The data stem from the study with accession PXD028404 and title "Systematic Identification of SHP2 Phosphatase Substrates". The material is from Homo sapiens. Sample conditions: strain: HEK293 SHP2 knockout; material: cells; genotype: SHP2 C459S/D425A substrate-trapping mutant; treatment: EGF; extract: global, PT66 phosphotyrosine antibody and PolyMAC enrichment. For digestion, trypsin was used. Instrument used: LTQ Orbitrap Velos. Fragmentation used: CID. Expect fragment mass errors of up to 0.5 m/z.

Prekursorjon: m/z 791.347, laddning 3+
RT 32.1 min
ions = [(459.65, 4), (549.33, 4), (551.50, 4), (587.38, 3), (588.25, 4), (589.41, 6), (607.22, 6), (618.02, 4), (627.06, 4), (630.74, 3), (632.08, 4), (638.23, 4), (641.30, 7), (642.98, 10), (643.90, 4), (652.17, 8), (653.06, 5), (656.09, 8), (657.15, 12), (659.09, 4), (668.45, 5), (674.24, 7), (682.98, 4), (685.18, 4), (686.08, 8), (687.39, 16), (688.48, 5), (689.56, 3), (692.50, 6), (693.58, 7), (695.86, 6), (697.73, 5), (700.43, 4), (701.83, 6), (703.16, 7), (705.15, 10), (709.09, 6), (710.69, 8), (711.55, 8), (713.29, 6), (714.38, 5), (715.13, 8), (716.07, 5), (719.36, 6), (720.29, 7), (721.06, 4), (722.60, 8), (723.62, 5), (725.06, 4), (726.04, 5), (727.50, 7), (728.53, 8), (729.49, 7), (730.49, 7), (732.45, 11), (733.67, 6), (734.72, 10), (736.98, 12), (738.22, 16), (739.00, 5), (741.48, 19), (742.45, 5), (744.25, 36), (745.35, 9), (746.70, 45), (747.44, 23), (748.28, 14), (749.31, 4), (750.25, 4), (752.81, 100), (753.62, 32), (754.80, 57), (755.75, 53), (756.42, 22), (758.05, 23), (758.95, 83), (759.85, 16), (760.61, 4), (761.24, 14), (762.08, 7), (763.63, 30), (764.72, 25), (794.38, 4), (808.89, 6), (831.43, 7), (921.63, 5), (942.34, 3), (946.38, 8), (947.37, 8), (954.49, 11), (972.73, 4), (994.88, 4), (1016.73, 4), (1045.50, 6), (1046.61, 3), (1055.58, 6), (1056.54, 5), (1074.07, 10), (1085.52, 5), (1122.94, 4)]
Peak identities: 588.25 is y5; 831.43 is y6 +Y(+79.97); 946.38 is y7 +D; 1045.50 is y8 +V; 752.81 is y12++; 1074.07 is y18++; 642.98 is y10-H2O++; 722.60 is b14-H3PO4++; 758.95 is prec-H3PO4+++; 1046.61 is y8 iso1
Rank 1: KPS(+79.97)TSSVTSDEKVDY(+79.97)VQVDK, 40% or KPSTS(+79.97)SVTSDEKVDY(+79.97)VQVDK, 20% or KPST(+79.97)SSVTSDEKVDY(+79.97)VQVDK, 15% or KPSTSS(+79.97)VTSDEKVDY(+79.97)VQVDK, 10% or something unlisted, 15%
Same sequence; the site is what is uncertain.
Source protein: GRB2-associated-binding protein 2 (GAB2, Q9UQC2); Position in protein: 629-648